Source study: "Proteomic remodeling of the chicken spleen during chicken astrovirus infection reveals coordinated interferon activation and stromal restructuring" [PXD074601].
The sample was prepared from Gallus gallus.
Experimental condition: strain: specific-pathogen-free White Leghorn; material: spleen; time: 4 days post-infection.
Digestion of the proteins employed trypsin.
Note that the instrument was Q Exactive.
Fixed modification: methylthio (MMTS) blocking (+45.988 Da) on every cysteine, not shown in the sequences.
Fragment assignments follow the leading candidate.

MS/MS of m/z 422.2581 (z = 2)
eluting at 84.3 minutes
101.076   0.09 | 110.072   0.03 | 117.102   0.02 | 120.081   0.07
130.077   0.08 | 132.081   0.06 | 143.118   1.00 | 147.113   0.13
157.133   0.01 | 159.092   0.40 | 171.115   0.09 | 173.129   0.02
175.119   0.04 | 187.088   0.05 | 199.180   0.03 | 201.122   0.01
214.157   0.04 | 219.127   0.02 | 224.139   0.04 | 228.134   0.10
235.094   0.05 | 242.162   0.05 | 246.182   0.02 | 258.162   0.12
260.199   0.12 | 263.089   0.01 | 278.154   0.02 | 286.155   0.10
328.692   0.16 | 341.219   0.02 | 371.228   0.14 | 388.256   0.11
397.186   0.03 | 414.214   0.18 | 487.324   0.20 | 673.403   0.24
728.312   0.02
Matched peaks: y1 +K at 147.113, y2 +L at 260.199, y3 +Q at 388.256, y4 +V at 487.324, y5 +W at 673.403, b2 +GI at 171.115, y3-NH3 at 371.228, y5-NH3^2+ at 328.692, a2 at 143.118, internal VQ at 228.134, internal WV-CO at 258.162, internal WV at 286.155, internal VQL at 341.219, internal WVQ at 414.214, imm W at 159.092
Ranked matches:
* GIWVQLK - 98%
PTMs: none | Chemical formula: C41H66N10O9 | Backbone bonds with an ion: 5 of 6 | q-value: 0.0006 | Measured neutral mass: 842.502 Da | Order not fixed by the main ion series: G1-I2